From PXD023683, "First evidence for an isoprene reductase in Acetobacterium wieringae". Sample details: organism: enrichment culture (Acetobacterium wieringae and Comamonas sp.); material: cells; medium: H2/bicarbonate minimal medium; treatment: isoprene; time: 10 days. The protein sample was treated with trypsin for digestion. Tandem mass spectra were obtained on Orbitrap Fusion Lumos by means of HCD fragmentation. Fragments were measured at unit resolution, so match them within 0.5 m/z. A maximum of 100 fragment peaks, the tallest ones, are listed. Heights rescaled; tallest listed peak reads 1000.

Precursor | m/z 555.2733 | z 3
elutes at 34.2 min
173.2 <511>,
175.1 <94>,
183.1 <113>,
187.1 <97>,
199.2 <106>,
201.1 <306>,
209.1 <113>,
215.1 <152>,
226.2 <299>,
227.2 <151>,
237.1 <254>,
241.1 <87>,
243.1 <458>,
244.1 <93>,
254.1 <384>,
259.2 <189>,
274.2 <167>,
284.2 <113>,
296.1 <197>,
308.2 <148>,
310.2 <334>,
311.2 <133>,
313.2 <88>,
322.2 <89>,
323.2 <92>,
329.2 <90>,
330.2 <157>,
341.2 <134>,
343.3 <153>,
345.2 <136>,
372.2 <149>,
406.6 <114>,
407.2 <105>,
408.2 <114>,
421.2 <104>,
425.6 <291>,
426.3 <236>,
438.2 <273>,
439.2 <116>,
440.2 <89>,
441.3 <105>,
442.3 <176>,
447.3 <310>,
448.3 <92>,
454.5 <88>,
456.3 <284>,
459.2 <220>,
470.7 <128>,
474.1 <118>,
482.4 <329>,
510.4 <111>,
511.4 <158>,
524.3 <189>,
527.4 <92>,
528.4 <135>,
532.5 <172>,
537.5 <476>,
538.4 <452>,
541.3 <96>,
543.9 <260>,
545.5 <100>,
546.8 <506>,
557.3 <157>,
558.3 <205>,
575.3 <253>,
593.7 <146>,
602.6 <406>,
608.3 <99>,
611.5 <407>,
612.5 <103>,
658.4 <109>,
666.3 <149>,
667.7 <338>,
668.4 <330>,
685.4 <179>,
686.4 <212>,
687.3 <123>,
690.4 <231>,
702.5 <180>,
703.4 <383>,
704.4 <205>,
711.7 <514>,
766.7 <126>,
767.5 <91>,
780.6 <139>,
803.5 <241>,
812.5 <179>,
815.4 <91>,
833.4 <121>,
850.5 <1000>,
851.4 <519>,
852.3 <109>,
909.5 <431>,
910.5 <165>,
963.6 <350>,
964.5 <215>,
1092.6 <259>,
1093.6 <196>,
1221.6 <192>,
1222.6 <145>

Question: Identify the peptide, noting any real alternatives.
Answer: NQSLEEIFQQHYK
P(correct): 0.99

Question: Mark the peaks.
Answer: 310.2 = y2 | 447.3 = y3 | 575.3 = y4 | 703.4 = y5 | 850.5 = y6 | 963.6 = y7 | 482.4 = y7++ | 1092.6 = y8 | 546.8 = y8++ | 1221.6 = y9 | 611.5 = y9++ | 667.7 = y10++ | 711.7 = y11++ | 243.1 = b2 | 330.2 = b3 | 545.5 = b9++ | 557.3 = y4-H2O | 685.4 = y5-H2O | 686.4 = y5-NH3 | 226.2 = b2-NH3 | 313.2 = b3-NH3 | 215.1 = a2 | 448.3 = y3 isotope | 687.3 = y5-NH3 isotope | 704.4 = y5 isotope | 851.4 = y6 isotope | 964.5 = y7 isotope | 1093.6 = y8 isotope | 1222.6 = y9 isotope

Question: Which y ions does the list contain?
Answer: y2, y3, y4, y5, y6, y7, y8, y9, y10 and y11.

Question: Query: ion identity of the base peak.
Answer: The ion observed at m/z 850.5 is y6. It represents the last 6 residues (FQQHYK), charge 1+.

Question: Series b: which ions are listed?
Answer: b2, b3 and b9.